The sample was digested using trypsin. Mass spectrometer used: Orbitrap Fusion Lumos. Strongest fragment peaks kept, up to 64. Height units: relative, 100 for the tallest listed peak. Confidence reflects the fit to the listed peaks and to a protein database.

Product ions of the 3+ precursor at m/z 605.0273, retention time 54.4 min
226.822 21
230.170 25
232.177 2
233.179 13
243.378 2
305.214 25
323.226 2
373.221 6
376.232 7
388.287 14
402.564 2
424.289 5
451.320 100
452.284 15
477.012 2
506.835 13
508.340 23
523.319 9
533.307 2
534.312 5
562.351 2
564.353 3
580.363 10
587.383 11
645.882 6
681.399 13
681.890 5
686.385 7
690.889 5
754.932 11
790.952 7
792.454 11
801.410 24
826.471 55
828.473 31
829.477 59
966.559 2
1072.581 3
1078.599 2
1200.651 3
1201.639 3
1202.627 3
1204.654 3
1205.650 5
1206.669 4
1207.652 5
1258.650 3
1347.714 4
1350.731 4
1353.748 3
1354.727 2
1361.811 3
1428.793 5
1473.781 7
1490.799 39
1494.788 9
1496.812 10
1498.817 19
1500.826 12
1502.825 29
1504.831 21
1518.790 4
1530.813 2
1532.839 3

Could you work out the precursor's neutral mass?
Evaluating 3 × (m/z − 1.00728) gives 1812.060 Da.

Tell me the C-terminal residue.
Lysine [K].

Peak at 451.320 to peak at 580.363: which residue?
The separation is 129.043, consistent with glutamate (E) at residue mass 129.043.

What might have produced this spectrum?
* (tmtpro)-FAYDK(tmtpro)EK(tmtpro) | confident

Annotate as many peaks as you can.
305.21 -> whole tag, 424.29 -> a1, 451.32 -> y1, 452.28 -> b1, 506.84 -> y3++, 523.32 -> b2, 562.35 -> y2-H2O, 564.35 -> y4++, 580.36 -> y2, 645.88 -> y5++, 681.40 -> y6++, 681.89 -> b6++, 686.39 -> b3, 801.41 -> b4

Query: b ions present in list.
b1, b2, b3, b4 and b6.

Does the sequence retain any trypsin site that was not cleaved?
The missed-cleavage count is 1, with no cut after K5.

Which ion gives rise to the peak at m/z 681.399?
The annotation at m/z 681.399 is y6++, which stands for the last 6 residues (AYDKEK), charge 2+.

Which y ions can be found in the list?
y1, y2, y3, y4, y5 and y6.